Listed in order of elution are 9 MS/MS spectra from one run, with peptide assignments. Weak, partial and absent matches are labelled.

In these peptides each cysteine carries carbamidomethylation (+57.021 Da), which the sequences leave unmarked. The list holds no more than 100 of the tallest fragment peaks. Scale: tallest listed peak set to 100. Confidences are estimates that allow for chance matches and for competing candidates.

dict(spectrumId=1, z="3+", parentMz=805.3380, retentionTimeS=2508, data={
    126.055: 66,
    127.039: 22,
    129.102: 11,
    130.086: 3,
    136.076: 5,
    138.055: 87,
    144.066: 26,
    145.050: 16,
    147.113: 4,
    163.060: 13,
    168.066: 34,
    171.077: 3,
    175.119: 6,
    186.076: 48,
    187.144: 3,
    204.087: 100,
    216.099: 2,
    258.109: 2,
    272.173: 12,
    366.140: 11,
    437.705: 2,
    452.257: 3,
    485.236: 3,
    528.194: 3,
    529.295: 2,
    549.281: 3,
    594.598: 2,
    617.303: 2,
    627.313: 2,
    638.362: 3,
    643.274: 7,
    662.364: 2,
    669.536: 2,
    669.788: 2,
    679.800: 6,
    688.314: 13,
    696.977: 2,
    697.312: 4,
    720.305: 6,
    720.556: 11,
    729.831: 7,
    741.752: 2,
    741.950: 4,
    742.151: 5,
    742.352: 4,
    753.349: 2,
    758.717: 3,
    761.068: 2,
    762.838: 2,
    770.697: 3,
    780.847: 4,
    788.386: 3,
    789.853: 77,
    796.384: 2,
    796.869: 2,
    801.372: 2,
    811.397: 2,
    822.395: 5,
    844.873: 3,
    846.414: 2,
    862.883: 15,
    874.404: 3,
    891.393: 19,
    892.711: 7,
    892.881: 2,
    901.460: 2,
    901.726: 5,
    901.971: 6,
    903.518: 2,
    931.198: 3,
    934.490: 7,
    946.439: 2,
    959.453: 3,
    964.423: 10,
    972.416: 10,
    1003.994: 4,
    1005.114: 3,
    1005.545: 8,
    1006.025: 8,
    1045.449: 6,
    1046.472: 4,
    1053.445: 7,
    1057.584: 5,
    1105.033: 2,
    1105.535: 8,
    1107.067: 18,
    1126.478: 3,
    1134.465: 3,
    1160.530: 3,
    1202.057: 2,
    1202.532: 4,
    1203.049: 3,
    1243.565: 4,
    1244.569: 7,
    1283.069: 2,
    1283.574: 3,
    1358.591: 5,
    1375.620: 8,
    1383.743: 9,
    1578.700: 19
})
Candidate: TN(HexNAc2Hex3Fuc1)NSHCLGGYPR (prob. 90%)
Chemical formula: C96H152N22O48S
Bond coverage: 7 of 11
Protein's organism: Bombyx mori
Fragment annotation:
* 204.087 = HexNAc
* 138.055 = HexNAc fragment
* 789.853 = Y1++
* 186.076 = HexNAc-H2O
* 168.066 = HexNAc-2H2O
* 144.066 = HexNAc fragment
* 891.393 = Y2++
* 1578.700 = Y1
* 862.883 = Y1+Fuc++
* 688.314 = Y0++
* 272.173 = y2
* 366.140 = HexHexNAc
* 972.416 = Y3++
* 964.423 = Y2+Fuc++
* 1375.620 = Y0
* 1053.445 = Y4++
* 175.119 = y1
* 136.076 = immonium Y
* 822.395 = y7
* 528.194 = Hex2HexNAc
* 1134.465 = Y5++
* 959.453 = y8
* 549.281 = y5
* 1160.530 = y10
* 216.099 = b2
* 662.364 = y6
* 594.598 = Y2+++

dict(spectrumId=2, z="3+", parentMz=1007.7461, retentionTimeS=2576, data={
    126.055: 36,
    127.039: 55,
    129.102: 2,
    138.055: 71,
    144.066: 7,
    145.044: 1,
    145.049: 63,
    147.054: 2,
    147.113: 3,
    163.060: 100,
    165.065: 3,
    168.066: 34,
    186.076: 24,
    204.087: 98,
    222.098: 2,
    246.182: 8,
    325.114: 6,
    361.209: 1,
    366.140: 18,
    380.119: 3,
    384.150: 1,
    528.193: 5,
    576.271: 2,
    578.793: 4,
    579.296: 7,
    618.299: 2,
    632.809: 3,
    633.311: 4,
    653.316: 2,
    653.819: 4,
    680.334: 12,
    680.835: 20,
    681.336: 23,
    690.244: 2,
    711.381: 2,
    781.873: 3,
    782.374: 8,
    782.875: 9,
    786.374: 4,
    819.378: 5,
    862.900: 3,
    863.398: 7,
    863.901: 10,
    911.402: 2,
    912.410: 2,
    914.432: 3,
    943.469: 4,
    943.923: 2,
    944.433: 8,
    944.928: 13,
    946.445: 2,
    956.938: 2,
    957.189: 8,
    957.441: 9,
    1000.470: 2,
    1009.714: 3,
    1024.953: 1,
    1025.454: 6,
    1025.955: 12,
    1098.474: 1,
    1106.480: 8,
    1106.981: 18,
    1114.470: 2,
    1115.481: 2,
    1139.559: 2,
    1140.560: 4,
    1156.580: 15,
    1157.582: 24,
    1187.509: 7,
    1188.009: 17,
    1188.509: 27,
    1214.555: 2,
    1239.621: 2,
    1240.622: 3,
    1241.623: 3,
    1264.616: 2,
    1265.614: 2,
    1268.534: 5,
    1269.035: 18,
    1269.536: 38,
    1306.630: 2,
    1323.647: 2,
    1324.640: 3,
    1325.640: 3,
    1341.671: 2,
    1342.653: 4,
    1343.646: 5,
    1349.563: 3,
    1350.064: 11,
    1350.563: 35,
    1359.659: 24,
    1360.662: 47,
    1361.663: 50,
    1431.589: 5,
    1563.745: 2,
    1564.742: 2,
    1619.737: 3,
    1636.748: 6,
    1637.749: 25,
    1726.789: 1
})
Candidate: N(HexNAc2Hex9)VTMNHVDVK (prob. 90%)
Chemical formula: C118H197N17O71S
Bond coverage: 5 of 9
Protein's organism: Bombyx mori
Fragment annotation:
* 204.087 = HexNAc
* 138.055 = HexNAc fragment
* 168.066 = HexNAc-2H2O
* 186.076 = HexNAc-H2O
* 1359.659 = Y1
* 366.140 = HexHexNAc
* 1156.580 = Y0
* 680.334 = Y1++
* 246.182 = y2
* 144.066 = HexNAc fragment
* 528.193 = Hex2HexNAc
* 578.793 = Y0++
* 943.469 = y8
* 862.900 = Y3++
* 781.873 = Y2++
* 147.113 = y1
* 943.923 = Y4++
* 129.102 = y1-H2O
* 911.402 = b8
* 711.381 = y6
* 361.209 = y3
* 1024.953 = Y5++

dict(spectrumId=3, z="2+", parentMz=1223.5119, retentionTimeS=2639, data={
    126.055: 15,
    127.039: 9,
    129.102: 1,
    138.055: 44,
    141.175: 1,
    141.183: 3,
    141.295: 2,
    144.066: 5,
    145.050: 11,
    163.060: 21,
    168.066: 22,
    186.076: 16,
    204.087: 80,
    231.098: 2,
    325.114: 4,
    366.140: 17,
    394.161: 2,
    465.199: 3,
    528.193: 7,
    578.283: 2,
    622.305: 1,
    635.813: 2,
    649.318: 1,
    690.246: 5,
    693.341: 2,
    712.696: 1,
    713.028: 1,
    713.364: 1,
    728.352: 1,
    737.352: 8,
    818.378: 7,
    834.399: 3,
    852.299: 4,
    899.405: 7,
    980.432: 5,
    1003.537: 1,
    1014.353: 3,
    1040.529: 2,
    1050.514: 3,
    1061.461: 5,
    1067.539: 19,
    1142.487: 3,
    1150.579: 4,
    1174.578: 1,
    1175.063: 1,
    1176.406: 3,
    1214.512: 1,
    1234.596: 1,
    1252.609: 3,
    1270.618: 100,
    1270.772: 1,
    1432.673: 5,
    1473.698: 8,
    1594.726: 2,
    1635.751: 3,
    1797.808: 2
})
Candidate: TEYAIAN(HexNAc2Hex6)ASK (prob. 90%)
Chemical formula: C98H160N14O57
Bond coverage: 6 of 9
Fragment annotation:
* 1270.618 = Y1
* 204.087 = HexNAc
* 138.055 = HexNAc fragment
* 168.066 = HexNAc-2H2O
* 1067.539 = Y0
* 366.140 = HexHexNAc
* 186.076 = HexNAc-H2O
* 737.352 = Y2++
* 1473.698 = Y2
* 899.405 = Y4++
* 528.193 = Hex2HexNAc
* 818.378 = Y3++
* 980.432 = Y5++
* 144.066 = HexNAc fragment
* 1635.751 = Y3
* 834.399 = b8
* 465.199 = b4
* 231.098 = b2
* 578.283 = b5
* 1797.808 = Y4
* 635.813 = Y1++
* 394.161 = b3
* 649.318 = b6
* 129.102 = y1-H2O

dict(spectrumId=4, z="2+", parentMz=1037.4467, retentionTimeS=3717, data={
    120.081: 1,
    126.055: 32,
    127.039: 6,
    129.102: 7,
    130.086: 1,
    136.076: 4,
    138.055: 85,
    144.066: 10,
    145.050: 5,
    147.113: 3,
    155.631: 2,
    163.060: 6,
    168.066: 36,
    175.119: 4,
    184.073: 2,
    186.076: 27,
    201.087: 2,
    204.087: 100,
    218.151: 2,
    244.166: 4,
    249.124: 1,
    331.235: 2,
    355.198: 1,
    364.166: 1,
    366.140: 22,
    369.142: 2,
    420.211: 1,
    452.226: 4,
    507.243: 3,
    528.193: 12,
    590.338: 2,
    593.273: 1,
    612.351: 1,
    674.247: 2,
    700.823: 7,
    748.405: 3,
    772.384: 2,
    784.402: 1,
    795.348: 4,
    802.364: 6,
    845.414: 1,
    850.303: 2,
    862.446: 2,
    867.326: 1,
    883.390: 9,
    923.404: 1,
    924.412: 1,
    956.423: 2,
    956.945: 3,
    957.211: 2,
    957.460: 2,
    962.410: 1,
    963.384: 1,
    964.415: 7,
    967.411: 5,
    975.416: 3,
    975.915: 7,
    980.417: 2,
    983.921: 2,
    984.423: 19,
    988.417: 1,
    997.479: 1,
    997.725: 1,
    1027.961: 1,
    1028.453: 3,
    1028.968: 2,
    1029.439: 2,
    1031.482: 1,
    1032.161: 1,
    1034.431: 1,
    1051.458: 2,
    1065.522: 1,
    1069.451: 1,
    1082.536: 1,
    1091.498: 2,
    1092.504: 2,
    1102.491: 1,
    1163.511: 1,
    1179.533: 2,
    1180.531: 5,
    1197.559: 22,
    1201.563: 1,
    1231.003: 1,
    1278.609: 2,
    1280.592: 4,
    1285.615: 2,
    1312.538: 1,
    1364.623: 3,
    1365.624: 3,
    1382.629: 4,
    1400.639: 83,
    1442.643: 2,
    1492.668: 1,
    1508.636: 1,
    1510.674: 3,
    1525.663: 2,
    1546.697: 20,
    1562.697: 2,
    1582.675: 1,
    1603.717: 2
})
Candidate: DGYN(HexNAc2Hex2Fuc1)GTCVLAK (prob. 90%)
Chemical formula: C84H136N16O42S
Bond coverage: 7 of 10
Protein's organism: Bombyx mori
Fragment annotation:
* 204.087 = HexNAc
* 138.055 = HexNAc fragment
* 1400.639 = Y1
* 168.066 = HexNAc-2H2O
* 186.076 = HexNAc-H2O
* 366.140 = HexHexNAc
* 1197.559 = Y0
* 1546.697 = Y1+Fuc
* 528.193 = Hex2HexNAc
* 144.066 = HexNAc fragment
* 883.390 = Y3++
* 964.415 = Y4++
* 129.102 = y1-H2O
* 700.823 = Y1++
* 802.364 = Y2++
* 136.076 = immonium Y
* 147.113 = y1
* 748.405 = y7
* 862.446 = y8
* 980.417 = b9
* 1051.458 = b10
* 850.303 = b8-NH3
* 331.235 = y3
* 590.338 = y5
* 218.151 = y2
* 1603.717 = Y2
* 130.086 = y1-NH3
* 963.384 = b9-NH3
* 867.326 = b8
* 1034.431 = b10-NH3
* 1082.536 = y10
* 845.414 = y8-NH3
* 962.410 = b9-H2O

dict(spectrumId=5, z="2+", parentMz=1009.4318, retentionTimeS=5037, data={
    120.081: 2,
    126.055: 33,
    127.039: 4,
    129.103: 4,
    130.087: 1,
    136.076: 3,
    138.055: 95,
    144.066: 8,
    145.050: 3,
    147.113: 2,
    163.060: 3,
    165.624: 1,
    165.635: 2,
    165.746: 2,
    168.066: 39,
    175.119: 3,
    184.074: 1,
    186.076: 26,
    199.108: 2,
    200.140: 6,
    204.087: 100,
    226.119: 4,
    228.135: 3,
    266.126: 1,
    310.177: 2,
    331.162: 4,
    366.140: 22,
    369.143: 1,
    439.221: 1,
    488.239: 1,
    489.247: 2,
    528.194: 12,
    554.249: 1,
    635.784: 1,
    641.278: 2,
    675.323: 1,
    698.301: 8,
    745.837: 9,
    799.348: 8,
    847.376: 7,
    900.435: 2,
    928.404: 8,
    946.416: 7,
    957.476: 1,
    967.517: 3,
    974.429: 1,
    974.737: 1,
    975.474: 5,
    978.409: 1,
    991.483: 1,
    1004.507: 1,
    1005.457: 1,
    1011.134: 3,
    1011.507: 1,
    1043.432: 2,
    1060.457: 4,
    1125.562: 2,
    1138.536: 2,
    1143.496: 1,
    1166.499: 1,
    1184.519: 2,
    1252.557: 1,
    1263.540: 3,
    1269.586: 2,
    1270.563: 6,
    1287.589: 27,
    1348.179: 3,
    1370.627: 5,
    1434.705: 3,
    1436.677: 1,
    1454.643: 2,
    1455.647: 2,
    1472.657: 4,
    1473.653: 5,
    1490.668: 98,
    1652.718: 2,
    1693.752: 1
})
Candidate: NLN(HexNAc2Hex2)FTGSDEYK (prob. 90%)
Chemical formula: C84H128N16O41
Bond coverage: 9 of 10
Protein's organism: Bombyx mori
Fragment annotation:
* 204.087 = HexNAc
* 1490.668 = Y1
* 138.055 = HexNAc fragment
* 168.066 = HexNAc-2H2O
* 1287.589 = Y0
* 186.076 = HexNAc-H2O
* 366.140 = HexHexNAc
* 528.194 = Hex2HexNAc
* 745.837 = Y1++
* 144.066 = HexNAc fragment
* 928.404 = y8-H2O
* 799.348 = y7
* 698.301 = y6
* 847.376 = Y2++
* 946.416 = y8
* 200.140 = a2
* 129.103 = y1-H2O
* 1060.457 = y9
* 228.135 = b2
* 136.076 = immonium Y
* 1043.432 = y9-NH3
* 147.113 = y1
* 489.247 = b4
* 310.177 = y2
* 641.278 = y5
* 120.081 = immonium F
* 554.249 = y4
* 130.087 = y1-NH3
* 1693.752 = Y2
* 439.221 = y3

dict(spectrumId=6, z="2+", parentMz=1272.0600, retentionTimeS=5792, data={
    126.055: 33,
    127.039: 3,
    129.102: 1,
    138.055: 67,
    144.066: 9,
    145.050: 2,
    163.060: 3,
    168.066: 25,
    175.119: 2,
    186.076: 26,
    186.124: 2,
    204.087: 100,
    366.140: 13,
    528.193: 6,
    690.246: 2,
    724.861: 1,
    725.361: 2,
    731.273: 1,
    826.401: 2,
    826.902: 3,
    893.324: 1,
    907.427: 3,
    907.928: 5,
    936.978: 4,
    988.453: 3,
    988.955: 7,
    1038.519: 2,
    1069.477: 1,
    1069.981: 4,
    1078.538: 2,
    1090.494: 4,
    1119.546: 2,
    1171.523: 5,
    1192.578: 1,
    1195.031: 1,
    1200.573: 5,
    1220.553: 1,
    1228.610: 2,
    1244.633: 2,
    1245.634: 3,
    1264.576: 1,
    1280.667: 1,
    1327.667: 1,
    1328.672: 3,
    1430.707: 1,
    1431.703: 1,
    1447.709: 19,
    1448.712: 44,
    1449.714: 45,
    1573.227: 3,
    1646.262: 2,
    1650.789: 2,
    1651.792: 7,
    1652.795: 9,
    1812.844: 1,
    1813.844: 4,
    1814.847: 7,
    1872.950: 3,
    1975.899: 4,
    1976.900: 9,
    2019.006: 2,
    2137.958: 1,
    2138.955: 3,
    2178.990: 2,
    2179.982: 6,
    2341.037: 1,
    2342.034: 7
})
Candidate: unassigned

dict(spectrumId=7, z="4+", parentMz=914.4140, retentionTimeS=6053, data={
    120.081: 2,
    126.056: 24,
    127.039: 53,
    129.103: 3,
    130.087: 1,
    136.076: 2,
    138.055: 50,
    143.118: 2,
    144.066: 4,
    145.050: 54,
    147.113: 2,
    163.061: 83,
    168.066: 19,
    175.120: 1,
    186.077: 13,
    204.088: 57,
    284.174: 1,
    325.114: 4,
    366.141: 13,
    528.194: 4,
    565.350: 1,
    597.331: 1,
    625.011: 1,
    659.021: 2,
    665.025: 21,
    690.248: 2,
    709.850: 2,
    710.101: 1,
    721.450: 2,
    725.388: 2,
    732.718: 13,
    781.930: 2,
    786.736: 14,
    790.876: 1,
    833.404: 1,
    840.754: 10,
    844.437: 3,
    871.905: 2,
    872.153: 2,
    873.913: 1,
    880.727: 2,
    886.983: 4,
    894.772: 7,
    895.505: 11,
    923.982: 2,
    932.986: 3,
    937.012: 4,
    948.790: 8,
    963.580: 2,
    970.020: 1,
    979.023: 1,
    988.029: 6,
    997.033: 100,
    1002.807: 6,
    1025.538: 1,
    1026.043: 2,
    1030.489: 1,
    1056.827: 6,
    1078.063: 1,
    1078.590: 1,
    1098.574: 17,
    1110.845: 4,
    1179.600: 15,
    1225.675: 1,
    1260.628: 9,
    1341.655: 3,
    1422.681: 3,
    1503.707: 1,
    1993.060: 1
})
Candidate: LNISHFDLERPIAHK plus an N-glycan near 1865 Da; its composition is open (prob. 90%)
Fragment annotation:
* 997.033 = Y1++
* 204.088 = HexNAc
* 138.055 = HexNAc fragment
* 665.025 = Y1+++
* 168.066 = HexNAc-2H2O
* 1098.574 = Y2++
* 1179.600 = Y3++
* 786.736 = Y3+++
* 186.077 = HexNAc-H2O
* 732.718 = Y2+++
* 366.141 = HexHexNAc
* 840.754 = Y4+++
* 1260.628 = Y4++
* 894.772 = Y5+++
* 144.066 = HexNAc fragment
* 528.194 = Hex2HexNAc
* 1341.655 = Y5++
* 129.103 = y1-H2O
* 963.580 = y8
* 725.388 = y12++
* 147.113 = y1
* 781.930 = y13++
* 721.450 = y6
* 120.081 = immonium F
* 597.331 = Y0+++
* 1993.060 = Y1
* 565.350 = y5
* 284.174 = y2
* 130.087 = y1-NH3
* 1225.675 = y10

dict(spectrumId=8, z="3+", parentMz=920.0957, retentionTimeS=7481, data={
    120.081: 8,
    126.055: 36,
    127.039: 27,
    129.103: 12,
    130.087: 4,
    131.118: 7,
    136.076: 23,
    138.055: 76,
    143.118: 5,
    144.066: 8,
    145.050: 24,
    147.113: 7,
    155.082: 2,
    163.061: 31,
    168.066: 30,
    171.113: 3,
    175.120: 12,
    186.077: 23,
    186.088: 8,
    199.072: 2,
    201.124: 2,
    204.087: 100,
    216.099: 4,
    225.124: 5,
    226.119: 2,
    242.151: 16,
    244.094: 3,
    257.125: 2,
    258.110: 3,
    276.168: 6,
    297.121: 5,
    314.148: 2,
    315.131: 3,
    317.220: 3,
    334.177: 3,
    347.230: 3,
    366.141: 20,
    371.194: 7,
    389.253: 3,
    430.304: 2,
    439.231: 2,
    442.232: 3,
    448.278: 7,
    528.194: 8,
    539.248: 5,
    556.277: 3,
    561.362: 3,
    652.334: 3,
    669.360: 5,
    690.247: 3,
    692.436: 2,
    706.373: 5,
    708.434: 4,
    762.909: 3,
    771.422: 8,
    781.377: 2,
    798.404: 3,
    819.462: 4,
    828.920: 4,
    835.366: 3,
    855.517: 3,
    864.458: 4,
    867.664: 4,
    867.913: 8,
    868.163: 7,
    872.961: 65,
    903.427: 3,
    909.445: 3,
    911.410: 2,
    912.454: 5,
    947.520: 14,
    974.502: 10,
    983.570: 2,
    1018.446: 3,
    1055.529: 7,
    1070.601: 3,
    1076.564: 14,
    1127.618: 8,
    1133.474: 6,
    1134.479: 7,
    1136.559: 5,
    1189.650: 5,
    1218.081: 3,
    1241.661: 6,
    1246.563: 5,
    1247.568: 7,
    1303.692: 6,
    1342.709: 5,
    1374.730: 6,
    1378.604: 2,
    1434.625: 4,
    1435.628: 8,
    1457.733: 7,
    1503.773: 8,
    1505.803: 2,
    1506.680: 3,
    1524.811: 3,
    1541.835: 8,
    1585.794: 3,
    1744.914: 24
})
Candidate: LQEANLEGALNLTR with an N-glycan of about 1216 Da, composition not settled (prob. 90%)
Fragment annotation:
* 204.087 = HexNAc
* 138.055 = HexNAc fragment
* 872.961 = Y1++
* 168.066 = HexNAc-2H2O
* 1744.914 = Y1
* 186.077 = HexNAc-H2O
* 366.141 = HexHexNAc
* 242.151 = b2
* 175.120 = y1
* 974.502 = Y2++
* 186.088 = AN internal
* 528.194 = Hex2HexNAc
* 1541.835 = Y0
* 144.066 = HexNAc fragment
* 771.422 = Y0++
* 1055.529 = Y3++
* 371.194 = b3
* 276.168 = y2
* 1136.559 = b11-NH3
* 539.248 = b5-NH3
* 225.124 = b2-NH3
* 669.360 = b6
* 297.121 = EAN-H2O internal
* 315.131 = EAN internal
* 442.232 = b4
* 798.404 = b7
* 389.253 = y3
* 556.277 = b5
* 258.110 = QE internal
* 652.334 = b6-NH3
* 781.377 = b7-NH3

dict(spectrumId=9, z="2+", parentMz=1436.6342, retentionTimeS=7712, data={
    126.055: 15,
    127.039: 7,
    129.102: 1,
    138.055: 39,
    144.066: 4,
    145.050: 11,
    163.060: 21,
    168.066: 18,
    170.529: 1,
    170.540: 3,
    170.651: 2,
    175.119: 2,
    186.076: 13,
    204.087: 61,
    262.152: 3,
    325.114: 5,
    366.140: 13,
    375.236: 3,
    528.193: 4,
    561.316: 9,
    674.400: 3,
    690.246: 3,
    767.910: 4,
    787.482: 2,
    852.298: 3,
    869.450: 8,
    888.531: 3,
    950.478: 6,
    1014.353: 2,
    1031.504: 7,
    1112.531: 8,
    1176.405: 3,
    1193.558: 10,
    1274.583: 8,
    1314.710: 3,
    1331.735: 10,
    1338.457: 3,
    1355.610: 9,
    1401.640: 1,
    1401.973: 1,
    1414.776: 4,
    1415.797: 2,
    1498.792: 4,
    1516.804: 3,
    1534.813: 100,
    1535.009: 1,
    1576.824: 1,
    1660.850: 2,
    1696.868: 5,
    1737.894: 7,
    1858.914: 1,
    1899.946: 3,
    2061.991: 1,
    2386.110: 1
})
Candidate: LSN(HexNAc2Hex7)ETLIWISR (prob. 90%)
Chemical formula: C118H194N18O63
Bond coverage: 7 of 10
Protein's organism: Bombyx mori
Fragment annotation:
* 1534.813 = Y1
* 204.087 = HexNAc
* 138.055 = HexNAc fragment
* 168.066 = HexNAc-2H2O
* 366.140 = HexHexNAc
* 186.076 = HexNAc-H2O
* 1331.735 = Y0
* 561.316 = y4
* 869.450 = Y2++
* 1112.531 = Y5++
* 1737.894 = Y2
* 1031.504 = Y4++
* 950.478 = Y3++
* 528.193 = Hex2HexNAc
* 767.910 = Y1++
* 144.066 = HexNAc fragment
* 1899.946 = Y3
* 674.400 = y5
* 262.152 = y2
* 375.236 = y3
* 888.531 = y7
* 175.119 = y1
* 787.482 = y6
* 2061.991 = Y4

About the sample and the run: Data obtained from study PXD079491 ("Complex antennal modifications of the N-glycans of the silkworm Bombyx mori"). Organism of origin: Bombyx mori. Recorded for this sample: extract: HILIC glycopeptide enrichment, trypsin in-solution digest. Digestion enzyme: trypsin. Instrument and fragmentation method: Q Exactive HF, HCD.